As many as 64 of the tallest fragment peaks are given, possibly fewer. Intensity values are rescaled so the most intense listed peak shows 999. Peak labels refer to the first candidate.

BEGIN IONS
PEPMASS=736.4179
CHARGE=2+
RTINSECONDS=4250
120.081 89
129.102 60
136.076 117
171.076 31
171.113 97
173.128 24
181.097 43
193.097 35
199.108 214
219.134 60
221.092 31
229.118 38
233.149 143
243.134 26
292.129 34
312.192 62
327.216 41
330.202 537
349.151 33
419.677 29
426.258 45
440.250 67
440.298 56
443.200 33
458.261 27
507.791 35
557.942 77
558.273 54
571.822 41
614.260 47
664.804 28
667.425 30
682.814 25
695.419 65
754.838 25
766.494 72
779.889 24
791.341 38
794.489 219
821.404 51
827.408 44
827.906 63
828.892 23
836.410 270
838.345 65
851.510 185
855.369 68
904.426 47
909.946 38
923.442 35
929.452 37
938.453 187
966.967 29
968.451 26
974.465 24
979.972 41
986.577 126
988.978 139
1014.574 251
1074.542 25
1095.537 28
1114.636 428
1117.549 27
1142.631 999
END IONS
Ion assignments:
ion	m/z
y2 +TL	233.149
y3 +P	330.202
y4 +Q	458.261
b2 +LG	171.113
b3 +R	327.216
b4 +I	440.298
b7 +PSA	695.419
b8 +V	794.489
b9 +G	851.510
b9(2+)	426.258
b10 +Y	1014.574
b10(2+)	507.791
b11 +Q	1142.631
b11(2+)	571.822
y3-H2O	312.192
y4-H2O	440.250
a7	667.425
a8	766.494
a10	986.577
a11	1114.636
PT-H2O internal	181.097
GY-CO internal	193.097
PT internal	199.108
GY internal	221.092
YQ internal	292.129
GYQ internal	349.151
immonium Y	136.076
Best candidate: LGRIPSAVGYQPTL
Conf.: 99%
PTMs: none
Formula: C67H110N18O19
Precursor error: +1.2 ppm
Cleavages seen: 9 of 13
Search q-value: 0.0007
Taxon: Homo sapiens
Precursor neutral mass: 1470.821 Da

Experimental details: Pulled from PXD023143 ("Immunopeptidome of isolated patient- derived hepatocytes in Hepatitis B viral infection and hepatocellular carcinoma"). Sample: Homo sapiens. Data were acquired on peptides that had not been treated with a protease. Acquisition details: instrument Orbitrap Fusion Lumos, fragmentation HCD.